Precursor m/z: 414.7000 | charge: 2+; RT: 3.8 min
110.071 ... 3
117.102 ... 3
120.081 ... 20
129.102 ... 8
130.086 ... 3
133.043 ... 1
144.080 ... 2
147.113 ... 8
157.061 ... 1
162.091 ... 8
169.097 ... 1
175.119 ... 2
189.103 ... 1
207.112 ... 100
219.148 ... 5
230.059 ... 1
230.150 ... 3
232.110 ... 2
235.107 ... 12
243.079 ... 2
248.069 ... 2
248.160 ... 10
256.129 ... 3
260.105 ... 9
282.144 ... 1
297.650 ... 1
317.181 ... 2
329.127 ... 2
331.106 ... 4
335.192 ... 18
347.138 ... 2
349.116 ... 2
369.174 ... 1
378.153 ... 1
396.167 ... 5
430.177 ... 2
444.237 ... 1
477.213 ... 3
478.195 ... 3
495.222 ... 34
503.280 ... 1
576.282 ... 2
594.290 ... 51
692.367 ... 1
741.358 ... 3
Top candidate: SFVC[+57.0215]STK
ID confidence: 99%
Modifications: carbamidomethylation on C4
Formula: C35H57N9O12S
Mass error: +0.9 ppm
Backbone bonds with an ion: 6 of 6
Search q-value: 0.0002
Order taken from the database: none
Peaks accounted for:
immonium F: 120.08
y1-H2O: 129.10
y1-NH3: 130.09
immonium C(cam): 133.04
y1: 147.11
a2: 207.11
int C[+57.0215]S-H2O: 230.06
y2-H2O: 230.15
int VC[+57.0215]-CO: 232.11
b2: 235.11
int C[+57.0215]S: 248.07
y2: 248.16
int VC[+57.0215]: 260.11
y5 2+: 297.65
y3-H2O: 317.18
int VC[+57.0215]S-H2O: 329.13
int C[+57.0215]ST-H2O: 331.11
y3: 335.19
int VC[+57.0215]S: 347.14
int C[+57.0215]ST: 349.12
y4-H2O: 477.21
y4-NH3: 478.20
y4: 495.22
y5-H2O: 576.28
y5: 594.29
y6: 741.36

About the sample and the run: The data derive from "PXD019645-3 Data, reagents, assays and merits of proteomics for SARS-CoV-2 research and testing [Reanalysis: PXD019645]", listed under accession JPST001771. Conditions of this sample: material: cells. Cleaved with trypsin. The mass spectrometer used for acquisition was Orbitrap Fusion Lumos.